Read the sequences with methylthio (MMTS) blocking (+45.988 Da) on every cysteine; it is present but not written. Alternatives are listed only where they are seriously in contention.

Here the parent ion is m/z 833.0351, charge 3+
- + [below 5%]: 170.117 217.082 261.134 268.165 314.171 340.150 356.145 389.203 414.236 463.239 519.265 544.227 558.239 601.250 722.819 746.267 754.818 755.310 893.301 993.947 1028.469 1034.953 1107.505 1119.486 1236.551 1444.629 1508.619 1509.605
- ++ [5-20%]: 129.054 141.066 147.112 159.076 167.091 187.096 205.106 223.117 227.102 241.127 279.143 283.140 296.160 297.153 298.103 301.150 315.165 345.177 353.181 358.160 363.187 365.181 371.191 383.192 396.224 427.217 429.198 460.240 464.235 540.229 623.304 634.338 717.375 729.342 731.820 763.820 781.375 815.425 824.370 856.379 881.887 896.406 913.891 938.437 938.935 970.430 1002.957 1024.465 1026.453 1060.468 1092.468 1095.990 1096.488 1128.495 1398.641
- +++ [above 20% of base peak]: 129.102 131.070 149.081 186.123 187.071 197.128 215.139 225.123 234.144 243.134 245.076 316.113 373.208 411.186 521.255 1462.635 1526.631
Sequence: ELADELDGKPEEM[Oxidation]QDM[Oxidation]LGTESK
Match confidence: 0.99
Modified residues: oxidation on M13 and oxidation on M16
Molecular formula: C101H165N25O44S2
Theoretical neutral mass: 2496.0884 Da
Precursor error: -2.0 ppm
Intensity explained: 55%
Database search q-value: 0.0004
Neutral mass: 2496.083 Da
Assigned peaks:
m/z 129.102: y1-H2O
m/z 147.112: y1
m/z 215.139: a2
m/z 225.123: b2-H2O
m/z 234.144: y2
m/z 243.134: b2
m/z 261.134: y5++
m/z 296.160: b3-H2O
m/z 298.103: internal ADE-H2O
m/z 301.150: internal DGK
m/z 314.171: b3
m/z 316.113: internal ADE
m/z 340.150: internal DEL-H2O
m/z 345.177: y3-H2O
m/z 356.145: internal PEE
m/z 358.160: internal DEL
m/z 363.187: y3
m/z 411.186: b4-H2O
m/z 414.236: internal LDGK
m/z 429.198: b4
m/z 464.235: y4
m/z 521.255: y5
m/z 540.229: b5-H2O
m/z 558.239: b5
m/z 634.338: y6
m/z 717.375: y7-CH4SO
m/z 731.820: y13-CH4SO++
m/z 746.267: internal PEEM[Oxidation]QD
m/z 754.818: y13-H2O++
m/z 755.310: y13-NH3++
m/z 763.820: y13++
m/z 781.375: y7
m/z 856.379: y15++
m/z 881.887: y16-CH4SO++
m/z 896.406: y8
m/z 913.891: y16++
m/z 938.437: y17-CH4SO++
m/z 938.935: y17-CH4SO++ M+1
m/z 970.430: y17++
m/z 1002.957: y18-CH4SO++
m/z 1024.465: y9
m/z 1034.953: y18++
m/z 1060.468: y19-CH4SO++
m/z 1092.468: y19++
m/z 1462.635: y13-CH4SO
m/z 1508.619: y13-H2O
m/z 1509.605: y13-NH3
m/z 1526.631: y13

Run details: Source organism: Marchantia polymorpha. Digestion: trypsin. The fragmentation method was HCD, and the measurements were made on Orbitrap Exploris 480.